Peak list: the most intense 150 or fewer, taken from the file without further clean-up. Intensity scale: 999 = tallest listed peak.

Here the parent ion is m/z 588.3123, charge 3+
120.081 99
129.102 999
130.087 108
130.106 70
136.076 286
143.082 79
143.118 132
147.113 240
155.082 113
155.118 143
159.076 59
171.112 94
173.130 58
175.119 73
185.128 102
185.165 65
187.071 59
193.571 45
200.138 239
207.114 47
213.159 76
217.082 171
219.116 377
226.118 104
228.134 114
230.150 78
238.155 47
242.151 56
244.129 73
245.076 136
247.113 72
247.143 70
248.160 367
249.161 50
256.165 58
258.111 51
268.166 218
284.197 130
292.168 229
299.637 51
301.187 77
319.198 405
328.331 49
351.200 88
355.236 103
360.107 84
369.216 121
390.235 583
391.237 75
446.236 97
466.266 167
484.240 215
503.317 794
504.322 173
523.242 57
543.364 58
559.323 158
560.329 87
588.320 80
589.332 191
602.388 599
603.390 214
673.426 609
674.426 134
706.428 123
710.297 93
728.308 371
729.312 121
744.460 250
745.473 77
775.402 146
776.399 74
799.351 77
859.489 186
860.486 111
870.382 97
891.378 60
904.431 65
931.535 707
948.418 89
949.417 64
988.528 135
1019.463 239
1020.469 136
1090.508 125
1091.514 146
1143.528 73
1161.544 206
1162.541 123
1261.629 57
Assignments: y1-H2O+ at 129.102; y1-NH3+ at 130.087; y1-H2O+ isotope at 130.106; Y immonium at 136.076; y1+ at 147.113; b2+ at 292.168; b4+ at 446.236; b5+ at 559.323; b5+ isotope at 560.329; y8+ at 744.460; b7+ at 775.402; b7+ isotope at 776.399; y9+ at 859.489; y9+ isotope at 860.486; b8+ at 904.431; y10+ at 988.528; b9+ at 1019.463; b9+ isotope at 1020.469
Candidates:
1. KYPGLTDEDIAALAASK	medium
2. KYPGLTDEDAIALAASK	very low
These differ by one swap of neighbours.
Measured neutral mass: 1761.915 Da

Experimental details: The proteins had been digested by trypsin. These spectra were measured on Q Exactive HF.